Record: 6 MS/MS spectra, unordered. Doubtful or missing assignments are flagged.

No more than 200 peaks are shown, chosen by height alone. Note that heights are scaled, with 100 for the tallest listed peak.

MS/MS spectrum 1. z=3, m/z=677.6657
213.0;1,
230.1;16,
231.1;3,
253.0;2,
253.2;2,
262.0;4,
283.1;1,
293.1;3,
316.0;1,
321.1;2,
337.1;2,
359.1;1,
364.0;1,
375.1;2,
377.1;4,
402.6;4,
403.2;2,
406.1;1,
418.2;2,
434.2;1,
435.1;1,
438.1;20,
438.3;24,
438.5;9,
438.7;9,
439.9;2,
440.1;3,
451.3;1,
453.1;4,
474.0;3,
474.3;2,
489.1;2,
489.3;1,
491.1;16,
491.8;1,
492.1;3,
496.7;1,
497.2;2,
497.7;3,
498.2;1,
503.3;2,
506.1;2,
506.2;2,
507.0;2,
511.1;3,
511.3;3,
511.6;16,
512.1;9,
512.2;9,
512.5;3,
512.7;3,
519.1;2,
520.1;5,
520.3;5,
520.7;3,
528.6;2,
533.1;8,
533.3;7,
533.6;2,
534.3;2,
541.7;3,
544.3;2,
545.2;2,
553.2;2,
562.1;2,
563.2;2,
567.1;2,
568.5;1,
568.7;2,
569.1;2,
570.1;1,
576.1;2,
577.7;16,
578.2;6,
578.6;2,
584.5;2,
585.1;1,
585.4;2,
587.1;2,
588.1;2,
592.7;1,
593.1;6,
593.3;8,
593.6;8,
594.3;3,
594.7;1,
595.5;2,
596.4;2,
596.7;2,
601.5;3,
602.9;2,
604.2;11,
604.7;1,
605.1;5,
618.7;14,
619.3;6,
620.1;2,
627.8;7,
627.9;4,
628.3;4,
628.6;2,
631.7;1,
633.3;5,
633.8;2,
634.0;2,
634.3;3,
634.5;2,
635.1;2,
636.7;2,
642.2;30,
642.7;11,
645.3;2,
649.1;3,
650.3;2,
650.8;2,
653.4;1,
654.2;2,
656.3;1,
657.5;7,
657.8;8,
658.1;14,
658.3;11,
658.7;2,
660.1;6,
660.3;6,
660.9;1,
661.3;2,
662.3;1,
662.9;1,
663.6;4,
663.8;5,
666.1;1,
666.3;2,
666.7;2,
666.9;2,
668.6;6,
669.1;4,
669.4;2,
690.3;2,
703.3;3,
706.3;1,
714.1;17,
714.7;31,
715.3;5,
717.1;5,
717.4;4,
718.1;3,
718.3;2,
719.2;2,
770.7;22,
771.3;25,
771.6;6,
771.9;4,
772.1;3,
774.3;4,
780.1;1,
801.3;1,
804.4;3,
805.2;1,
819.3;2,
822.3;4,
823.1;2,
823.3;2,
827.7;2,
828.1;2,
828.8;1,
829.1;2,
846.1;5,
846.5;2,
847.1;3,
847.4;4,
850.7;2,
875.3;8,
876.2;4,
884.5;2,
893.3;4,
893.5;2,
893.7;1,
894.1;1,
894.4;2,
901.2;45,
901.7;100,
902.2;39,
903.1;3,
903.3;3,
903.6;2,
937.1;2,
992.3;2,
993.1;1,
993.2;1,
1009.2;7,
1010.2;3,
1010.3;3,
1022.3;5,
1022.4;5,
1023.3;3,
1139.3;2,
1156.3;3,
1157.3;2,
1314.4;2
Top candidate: [TMTpro]-EQQNAFYEILNM[Oxidation]PN, 0.90
Error: +0.6 ppm; Share of listed intensity explained: 27%; Cleavages seen: 9 of 13; Taxon: Staphylococcus aureus
Assigned peaks:
  901.7 b12^2
  714.7 b9^2
  771.3 b10^2
  438.3 b5^2
  491.1 y4
  230.1 y2
  658.1 b8^2
  604.2 y5
  512.1 b6^2
  593.3 b7^2
  1022.4 b6
  377.1 y3
  717.4 y6
  1023.3 b6+i
  804.4 b4
  846.5 y7

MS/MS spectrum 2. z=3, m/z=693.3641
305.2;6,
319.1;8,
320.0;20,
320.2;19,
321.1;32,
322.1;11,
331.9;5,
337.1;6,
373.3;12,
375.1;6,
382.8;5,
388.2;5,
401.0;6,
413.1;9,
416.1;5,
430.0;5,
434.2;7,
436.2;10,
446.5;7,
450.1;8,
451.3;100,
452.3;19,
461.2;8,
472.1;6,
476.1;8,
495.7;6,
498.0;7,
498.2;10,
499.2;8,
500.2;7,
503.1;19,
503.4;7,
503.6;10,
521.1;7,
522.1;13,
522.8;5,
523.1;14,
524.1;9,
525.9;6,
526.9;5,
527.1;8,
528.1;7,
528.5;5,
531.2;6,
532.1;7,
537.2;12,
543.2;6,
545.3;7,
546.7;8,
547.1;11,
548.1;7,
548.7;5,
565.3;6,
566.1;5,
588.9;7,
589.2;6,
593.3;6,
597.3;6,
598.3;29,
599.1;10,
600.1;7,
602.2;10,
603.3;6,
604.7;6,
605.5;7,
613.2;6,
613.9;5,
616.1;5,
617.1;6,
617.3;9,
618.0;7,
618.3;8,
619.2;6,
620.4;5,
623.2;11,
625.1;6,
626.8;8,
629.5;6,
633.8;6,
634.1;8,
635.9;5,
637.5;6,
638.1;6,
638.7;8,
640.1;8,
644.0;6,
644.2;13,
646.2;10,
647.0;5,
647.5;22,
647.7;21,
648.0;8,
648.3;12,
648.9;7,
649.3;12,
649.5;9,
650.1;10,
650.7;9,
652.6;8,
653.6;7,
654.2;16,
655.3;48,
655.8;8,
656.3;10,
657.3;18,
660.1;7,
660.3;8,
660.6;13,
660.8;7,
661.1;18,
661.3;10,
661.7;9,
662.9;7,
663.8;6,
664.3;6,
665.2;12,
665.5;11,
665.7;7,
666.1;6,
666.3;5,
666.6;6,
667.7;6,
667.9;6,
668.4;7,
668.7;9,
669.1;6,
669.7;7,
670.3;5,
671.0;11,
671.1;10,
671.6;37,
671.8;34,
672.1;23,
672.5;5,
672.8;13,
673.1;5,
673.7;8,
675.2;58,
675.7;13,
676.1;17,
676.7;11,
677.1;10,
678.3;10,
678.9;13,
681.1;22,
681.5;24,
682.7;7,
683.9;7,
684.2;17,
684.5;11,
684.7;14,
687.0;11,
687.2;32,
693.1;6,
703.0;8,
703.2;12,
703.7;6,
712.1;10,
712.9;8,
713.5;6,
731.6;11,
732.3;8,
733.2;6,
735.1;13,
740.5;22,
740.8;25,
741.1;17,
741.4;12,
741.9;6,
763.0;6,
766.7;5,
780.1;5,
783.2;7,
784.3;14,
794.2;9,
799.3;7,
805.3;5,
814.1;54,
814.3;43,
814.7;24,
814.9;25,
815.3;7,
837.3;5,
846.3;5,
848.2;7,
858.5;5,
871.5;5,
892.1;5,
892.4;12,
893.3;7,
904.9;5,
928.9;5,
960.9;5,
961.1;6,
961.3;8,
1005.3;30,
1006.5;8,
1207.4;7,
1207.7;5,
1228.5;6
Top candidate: [TMTpro]-SEEK[Glutaryl]ISDSEGFK[TMTpro], 0.90
Error: -0.4 ppm; Share of listed intensity explained: 19%; Cleavages seen: 7 of 11; Taxon: Homo sapiens
Assigned peaks:
  451.3 y1
  814.1 b11^2
  655.3 y3
  687.2 p-H2O^3
  1005.3 b5
  598.3 y2
  740.8 b10^2
  647.7 b8^2
  452.3 y1+i
  503.1 b2-H2O or b5^2
  784.3 y4
  892.4 b4
  537.2 y7^2
  521.1 b2
  893.3 b4+i

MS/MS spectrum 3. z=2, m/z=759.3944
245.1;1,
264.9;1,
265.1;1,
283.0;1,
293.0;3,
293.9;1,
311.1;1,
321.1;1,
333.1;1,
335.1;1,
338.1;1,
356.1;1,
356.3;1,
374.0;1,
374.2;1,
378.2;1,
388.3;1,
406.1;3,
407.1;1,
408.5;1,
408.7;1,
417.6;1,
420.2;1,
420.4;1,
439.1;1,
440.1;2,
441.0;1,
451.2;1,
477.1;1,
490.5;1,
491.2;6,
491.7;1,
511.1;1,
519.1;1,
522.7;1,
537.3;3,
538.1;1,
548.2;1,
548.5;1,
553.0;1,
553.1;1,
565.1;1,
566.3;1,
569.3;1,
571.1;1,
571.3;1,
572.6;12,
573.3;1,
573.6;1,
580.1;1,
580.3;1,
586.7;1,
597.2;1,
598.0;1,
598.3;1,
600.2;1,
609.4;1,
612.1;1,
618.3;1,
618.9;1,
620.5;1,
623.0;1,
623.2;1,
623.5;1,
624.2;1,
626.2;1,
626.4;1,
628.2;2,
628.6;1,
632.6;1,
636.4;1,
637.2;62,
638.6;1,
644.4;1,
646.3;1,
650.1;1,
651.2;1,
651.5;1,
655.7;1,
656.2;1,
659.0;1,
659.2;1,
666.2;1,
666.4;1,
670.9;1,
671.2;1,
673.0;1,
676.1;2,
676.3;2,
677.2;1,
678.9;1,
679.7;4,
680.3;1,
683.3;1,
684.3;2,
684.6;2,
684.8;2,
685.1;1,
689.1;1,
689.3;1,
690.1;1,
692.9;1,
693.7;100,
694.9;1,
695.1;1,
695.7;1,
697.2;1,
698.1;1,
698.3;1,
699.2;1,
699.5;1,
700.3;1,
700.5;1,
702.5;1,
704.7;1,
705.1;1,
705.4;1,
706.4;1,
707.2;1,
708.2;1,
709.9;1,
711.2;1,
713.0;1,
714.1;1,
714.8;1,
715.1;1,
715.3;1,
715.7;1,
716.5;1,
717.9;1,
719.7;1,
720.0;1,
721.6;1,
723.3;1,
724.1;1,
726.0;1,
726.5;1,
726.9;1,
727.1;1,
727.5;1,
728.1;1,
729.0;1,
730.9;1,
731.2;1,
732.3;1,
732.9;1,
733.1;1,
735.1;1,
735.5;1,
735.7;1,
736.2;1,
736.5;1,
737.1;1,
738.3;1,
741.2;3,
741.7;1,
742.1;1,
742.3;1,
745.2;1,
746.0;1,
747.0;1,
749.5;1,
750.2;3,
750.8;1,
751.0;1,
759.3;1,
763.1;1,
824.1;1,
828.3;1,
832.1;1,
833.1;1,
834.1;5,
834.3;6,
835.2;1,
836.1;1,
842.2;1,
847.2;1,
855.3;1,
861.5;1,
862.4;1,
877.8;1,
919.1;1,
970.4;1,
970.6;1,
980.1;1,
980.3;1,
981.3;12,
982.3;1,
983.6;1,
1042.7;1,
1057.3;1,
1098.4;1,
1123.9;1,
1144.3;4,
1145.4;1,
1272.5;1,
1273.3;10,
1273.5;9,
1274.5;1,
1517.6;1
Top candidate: [TMTpro]-DQQSAFYEIL, 0.90
Error: +0.5 ppm; Share of listed intensity explained: 13%; Cleavages seen: 4 of 9; Taxon: Staphylococcus aureus
Assigned peaks:
  981.3 b6
  1273.3 b8
  834.3 b5
  1144.3 b7
  537.3 y4
  750.2 p-H2O^2
  684.3 y5
  982.3 b6+i
  1145.4 b7+i
  835.2 b5+i
  538.1 y4+i

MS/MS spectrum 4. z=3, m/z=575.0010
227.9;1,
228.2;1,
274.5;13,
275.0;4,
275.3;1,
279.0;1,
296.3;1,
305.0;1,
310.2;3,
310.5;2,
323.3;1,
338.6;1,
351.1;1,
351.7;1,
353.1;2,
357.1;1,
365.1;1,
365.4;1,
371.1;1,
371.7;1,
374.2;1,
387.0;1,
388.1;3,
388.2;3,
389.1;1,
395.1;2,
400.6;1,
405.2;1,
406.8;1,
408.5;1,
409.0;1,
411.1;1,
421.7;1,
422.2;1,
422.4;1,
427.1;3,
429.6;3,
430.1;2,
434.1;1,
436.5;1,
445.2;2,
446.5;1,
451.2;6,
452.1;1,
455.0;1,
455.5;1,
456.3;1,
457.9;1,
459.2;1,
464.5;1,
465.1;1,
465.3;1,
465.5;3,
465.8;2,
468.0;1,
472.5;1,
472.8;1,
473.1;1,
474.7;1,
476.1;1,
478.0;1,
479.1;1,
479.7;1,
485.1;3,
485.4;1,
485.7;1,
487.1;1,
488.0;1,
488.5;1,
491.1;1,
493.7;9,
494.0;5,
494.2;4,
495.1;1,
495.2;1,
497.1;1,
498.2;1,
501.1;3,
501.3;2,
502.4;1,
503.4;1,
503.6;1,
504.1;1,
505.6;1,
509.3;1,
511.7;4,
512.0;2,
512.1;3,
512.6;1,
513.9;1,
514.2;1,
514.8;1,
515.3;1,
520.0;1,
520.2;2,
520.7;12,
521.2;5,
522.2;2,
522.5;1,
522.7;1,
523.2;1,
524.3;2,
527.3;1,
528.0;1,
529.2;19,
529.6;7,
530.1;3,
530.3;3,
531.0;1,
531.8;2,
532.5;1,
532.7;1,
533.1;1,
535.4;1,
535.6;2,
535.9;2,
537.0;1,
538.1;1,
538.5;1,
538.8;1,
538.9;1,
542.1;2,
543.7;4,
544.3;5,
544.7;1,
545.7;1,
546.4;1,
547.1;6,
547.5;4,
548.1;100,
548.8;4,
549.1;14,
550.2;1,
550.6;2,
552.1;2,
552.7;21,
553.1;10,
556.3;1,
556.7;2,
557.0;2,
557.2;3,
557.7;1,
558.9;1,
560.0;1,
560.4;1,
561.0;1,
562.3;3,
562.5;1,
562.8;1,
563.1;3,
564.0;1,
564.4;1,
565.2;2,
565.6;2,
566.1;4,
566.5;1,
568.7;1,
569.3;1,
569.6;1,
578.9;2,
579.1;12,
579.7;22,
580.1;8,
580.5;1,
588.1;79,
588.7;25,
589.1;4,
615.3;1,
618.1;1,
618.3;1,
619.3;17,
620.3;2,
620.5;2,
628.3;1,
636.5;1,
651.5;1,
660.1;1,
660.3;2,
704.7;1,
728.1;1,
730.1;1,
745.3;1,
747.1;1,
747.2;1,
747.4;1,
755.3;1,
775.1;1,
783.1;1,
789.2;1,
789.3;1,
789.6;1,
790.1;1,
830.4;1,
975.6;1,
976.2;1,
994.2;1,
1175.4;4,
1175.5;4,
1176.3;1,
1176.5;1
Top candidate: [TMTpro]-K[Glutaryl]LNDSQAPK[TMTpro], 0.90
Error: +0.2 ppm; Share of listed intensity explained: 41%; Cleavages seen: 4 of 8; Taxon: Staphylococcus aureus
Assigned peaks:
  548.1 y2
  588.1 b7^2
  552.7 b6^2
  619.3 y3
  274.5 y2^2 or b1^2
  579.1 b7-H2O^2
  547.1 b1
  451.2 y1
  1175.4 b7
  310.2 y3^2
  620.3 y3+i
  452.1 y1+i

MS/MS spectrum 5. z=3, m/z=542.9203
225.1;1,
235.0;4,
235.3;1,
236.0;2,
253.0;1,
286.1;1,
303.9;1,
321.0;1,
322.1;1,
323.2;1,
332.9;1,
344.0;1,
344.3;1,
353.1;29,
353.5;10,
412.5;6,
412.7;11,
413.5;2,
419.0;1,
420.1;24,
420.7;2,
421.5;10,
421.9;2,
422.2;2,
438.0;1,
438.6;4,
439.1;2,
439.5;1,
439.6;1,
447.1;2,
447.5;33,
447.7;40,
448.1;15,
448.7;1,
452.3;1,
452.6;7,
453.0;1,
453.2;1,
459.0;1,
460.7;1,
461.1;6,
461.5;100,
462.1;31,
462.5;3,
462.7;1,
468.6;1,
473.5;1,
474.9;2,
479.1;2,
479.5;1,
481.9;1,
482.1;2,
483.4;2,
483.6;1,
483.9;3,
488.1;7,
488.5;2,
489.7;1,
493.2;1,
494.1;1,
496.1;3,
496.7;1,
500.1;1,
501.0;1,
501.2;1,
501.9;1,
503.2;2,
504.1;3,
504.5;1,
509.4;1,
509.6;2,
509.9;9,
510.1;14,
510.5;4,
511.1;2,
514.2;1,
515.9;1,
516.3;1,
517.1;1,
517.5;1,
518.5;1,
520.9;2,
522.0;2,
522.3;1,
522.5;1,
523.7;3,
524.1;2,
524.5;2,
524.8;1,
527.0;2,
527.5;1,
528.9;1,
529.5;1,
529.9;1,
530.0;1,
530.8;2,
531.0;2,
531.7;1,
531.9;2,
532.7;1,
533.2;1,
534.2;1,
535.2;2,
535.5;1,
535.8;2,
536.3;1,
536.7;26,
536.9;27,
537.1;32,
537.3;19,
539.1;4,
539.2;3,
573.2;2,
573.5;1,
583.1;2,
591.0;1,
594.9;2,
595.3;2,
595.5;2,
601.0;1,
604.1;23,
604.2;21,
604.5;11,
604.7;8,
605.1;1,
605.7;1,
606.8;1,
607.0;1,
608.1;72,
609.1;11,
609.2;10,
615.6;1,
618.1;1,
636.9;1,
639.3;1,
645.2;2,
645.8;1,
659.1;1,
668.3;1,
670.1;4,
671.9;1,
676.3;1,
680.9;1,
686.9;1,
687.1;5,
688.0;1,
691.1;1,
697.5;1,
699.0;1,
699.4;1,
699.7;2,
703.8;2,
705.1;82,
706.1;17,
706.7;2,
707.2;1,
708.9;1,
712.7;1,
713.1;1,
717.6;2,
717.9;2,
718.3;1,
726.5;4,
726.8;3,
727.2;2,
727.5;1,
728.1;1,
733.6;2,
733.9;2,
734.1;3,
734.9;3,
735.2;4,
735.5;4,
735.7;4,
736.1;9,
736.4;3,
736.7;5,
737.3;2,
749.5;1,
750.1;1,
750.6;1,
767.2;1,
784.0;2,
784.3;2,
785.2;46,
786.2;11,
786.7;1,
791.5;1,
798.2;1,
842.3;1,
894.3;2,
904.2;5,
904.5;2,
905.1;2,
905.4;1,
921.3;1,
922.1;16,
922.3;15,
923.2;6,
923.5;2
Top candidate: [TMTpro]-DYSDHPS[Dehydrated]GGSYR, 0.70; or [TMTpro]-DYSDHPSGGS[Dehydrated]YR, 0.20
Assigned peaks for the leading candidate:
  461.5 b5^2
  705.1 y7
  608.1 y6
  785.2 b4
  537.1 p-H2O^3
  353.1 y7^2
  420.1 b1
  604.1 y11^2
  706.1 y7+i
  922.1 b5
  510.1 b6^2
  609.1 y6+i
  786.2 b4+i
  412.7 y8-H2O^2
  421.5 y8^2
  539.1 y5
  670.1 b3
  726.8 b11^2

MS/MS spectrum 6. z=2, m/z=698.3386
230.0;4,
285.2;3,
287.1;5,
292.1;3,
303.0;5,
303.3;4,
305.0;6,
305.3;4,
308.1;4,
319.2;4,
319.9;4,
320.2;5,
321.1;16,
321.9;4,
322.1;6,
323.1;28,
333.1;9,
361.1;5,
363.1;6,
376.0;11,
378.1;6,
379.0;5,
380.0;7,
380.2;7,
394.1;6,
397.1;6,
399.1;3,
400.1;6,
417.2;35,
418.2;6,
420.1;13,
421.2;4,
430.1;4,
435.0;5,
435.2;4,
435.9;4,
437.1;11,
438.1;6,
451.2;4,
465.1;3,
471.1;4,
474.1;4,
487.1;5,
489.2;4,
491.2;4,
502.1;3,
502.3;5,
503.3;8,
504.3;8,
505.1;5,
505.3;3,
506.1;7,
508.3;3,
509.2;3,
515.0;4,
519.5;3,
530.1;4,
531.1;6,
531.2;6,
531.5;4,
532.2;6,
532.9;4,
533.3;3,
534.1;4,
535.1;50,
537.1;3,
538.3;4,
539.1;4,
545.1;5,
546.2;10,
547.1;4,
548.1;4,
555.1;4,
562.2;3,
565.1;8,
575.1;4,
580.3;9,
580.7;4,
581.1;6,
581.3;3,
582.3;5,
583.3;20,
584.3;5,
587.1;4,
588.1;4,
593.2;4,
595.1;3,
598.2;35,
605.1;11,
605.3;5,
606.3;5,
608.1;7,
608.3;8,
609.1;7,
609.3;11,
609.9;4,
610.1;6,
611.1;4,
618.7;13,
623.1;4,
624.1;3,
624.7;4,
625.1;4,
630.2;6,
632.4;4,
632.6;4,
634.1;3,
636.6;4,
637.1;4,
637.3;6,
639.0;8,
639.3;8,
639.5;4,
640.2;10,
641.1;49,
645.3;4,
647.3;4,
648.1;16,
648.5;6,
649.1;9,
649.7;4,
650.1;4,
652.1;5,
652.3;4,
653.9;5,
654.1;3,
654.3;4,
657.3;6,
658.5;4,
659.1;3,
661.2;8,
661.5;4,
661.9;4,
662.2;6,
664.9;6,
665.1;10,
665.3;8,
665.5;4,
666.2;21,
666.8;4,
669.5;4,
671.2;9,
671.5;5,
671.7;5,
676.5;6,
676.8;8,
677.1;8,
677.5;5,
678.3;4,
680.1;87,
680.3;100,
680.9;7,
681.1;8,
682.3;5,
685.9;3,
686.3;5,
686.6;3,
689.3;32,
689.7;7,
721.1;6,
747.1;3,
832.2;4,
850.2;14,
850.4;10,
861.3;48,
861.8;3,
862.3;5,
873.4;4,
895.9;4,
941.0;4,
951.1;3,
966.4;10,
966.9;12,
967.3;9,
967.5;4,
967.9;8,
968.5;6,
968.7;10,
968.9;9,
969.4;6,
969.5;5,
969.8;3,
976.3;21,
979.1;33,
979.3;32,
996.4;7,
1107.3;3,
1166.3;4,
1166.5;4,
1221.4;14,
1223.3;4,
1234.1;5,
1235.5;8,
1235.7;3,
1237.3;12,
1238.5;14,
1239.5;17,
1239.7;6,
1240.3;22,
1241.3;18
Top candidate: [TMTpro]-DDWEEK[Glutaryl]R, 0.90
Error: -0.9 ppm; Share of listed intensity explained: 17%; Cleavages seen: 5 of 6; Taxon: Homo sapiens
Assigned peaks:
  535.1 b2
  861.3 y5
  417.2 y2
  689.3 p-H2O^2
  979.3 b5
  976.3 y6
  850.2 b4
  1221.4 b6
  420.1 b1
  546.2 y3
  418.2 y2+i
  547.1 y3+i
  421.2 b1+i
  832.2 b4-H2O

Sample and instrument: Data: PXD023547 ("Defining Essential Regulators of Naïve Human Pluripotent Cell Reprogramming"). The sample analysed here came from Homo sapiens. Sample details: material: pluripotent stem cell chromatin; extract: anti-PCGF3+5 chromatin immunoprecipitation (RIME). Peptides were produced with trypsin as the protease. Instrument used: Orbitrap Fusion Lumos. Fragmentation used: CID. Fragment masses are of low resolution, good to about 0.5 m/z.